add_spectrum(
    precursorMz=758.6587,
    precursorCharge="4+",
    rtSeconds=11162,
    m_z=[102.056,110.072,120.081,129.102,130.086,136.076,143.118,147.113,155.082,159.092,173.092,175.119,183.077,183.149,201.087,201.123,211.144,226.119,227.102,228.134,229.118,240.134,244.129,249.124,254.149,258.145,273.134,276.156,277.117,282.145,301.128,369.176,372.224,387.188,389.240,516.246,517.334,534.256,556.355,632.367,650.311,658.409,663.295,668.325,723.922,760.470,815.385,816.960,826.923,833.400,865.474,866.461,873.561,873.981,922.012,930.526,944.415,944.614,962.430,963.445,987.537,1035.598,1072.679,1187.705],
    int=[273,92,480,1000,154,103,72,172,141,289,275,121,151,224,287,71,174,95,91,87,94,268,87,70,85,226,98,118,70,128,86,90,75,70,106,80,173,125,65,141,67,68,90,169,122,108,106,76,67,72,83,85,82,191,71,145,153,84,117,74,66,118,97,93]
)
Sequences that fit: {"EAVEKEFEPLLNWMKDKALKDKIEK": "firm, 99%"}
Calculated mass: 3030.6100 Da; Matched intensity: 77%; Bond coverage: 15 of 24; Protein: Endoplasmin (HSP90B1, P14625); Location: 609-633; Species: Homo sapiens; Neutral mass: 3030.606 Da
Assigned peaks: y1 +K (147.113), y2 +E (276.156), y3 +I (389.240), y4 +K (517.334), y5 +D (632.367), y9 (1072.679), y10 +D (1187.705), y11²⁺ +K (658.409), y12²⁺ +M (723.922), y13²⁺ +W (816.960), y14²⁺ +N (873.981), y15²⁺ +L (930.526), y17²⁺ +PL (1035.598), b2 +EA (201.087), b7 (833.400), y1-H2O (129.102), y1-NH3 (130.086), y2-H2O (258.145), y6-NH3²⁺ (372.224), y14-NH3²⁺ (865.474), y15-NH3²⁺ (922.012), b2-H2O (183.077), b3-H2O (282.145), b6-H2O (668.325), b7-H2O (815.385), a1 (102.056), a2 (173.092), internal PL-CO (183.149), internal VE-CO (201.123), internal PL (211.144), internal EP (227.102), internal LN (228.134), internal VE (229.118), internal KD (244.129), internal EF-CO (249.124), internal NW-CO (273.134), internal EF (277.117), internal NW (301.128), internal EKE-H2O (369.176), internal EKE (387.188), internal EKEF (534.256), imm(F) (120.081), imm(W) (159.092)

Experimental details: Sampled organism(s): Homo sapiens. Proteins were subjected to digestion with trypsin. How were the ions fragmented? By HCD.